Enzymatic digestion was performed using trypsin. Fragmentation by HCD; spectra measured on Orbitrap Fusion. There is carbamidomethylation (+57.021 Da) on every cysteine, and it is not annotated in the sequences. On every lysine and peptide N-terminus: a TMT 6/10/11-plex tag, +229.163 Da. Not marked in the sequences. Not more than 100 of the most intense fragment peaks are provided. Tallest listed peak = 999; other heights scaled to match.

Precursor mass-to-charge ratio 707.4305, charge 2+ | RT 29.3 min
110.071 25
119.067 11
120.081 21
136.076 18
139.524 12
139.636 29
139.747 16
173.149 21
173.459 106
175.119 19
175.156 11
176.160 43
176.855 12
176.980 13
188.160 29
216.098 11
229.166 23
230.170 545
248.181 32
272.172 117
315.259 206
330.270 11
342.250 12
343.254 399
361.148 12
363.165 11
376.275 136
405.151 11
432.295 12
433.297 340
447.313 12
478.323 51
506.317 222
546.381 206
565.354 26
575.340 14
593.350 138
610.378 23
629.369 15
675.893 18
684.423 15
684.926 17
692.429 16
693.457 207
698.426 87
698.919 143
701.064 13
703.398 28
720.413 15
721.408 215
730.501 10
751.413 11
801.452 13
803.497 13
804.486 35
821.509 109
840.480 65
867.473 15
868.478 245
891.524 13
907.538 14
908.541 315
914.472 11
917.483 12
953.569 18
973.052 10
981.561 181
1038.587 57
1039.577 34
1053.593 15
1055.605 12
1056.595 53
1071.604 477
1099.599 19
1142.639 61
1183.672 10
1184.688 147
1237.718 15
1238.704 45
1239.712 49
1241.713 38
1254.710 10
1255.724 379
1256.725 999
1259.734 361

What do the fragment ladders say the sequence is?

The uncharged mass of the precursor at m/z 707.4305 (2+) is 1412.846 Da.

Reading the y ions from the C-terminus, with water plus a proton (19.018) as the start:
y1 376.275: +357.257 = K(+229.16)
y2 433.297: +57.022 = G
y3 546.381: +113.084 = L/I
y4 693.457: +147.076 = F
y5 821.509: +128.052 = Q
y6 908.541: +87.032 = S
y7 1071.604: +163.063 = Y
Final y -> MH+: 342.25 = L/I with the terminal +229.16

b ladder, starting at 1.007 for a proton, read from the N-terminus:
b1 343.254: +342.247 = L/I with the terminal +229.16
b2 506.317: +163.063 = Y
b3 593.350: +87.033 = S
b4 721.408: +128.058 = Q
b5 868.478: +147.070 = F
b6 981.561: +113.083 = L/I
b7 1038.587: +57.026 = G
From the end of the b ladder to the whole peptide (MH+, less water): 357.26 = K(+229.16)

For the matched peptide, LYSQFLGK, the calculated mass is 1412.843 Da. These steps cannot tell L from I.

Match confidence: 99%
Ion assignments: immonium F 120.08, immonium Y 136.08, internal SQ 216.10, cleaved tag 230.17, a1 315.26, b1 343.25, internal SQF 363.17, y1 376.28, y2 433.30, a2 478.32, b2 506.32, y3 546.38, a3 565.35, b3-H2O 575.34, b3 593.35, y4 693.46, parent-H2O²⁺ 698.43, parent-NH3²⁺ 698.92, b4-H2O 703.40, b4 721.41, y5-NH3 804.49, y5 821.51, a5 840.48, b5 868.48, y6 908.54, a6 953.57, b6 981.56, b7 1038.59, y7-H2O 1053.59, y7 1071.60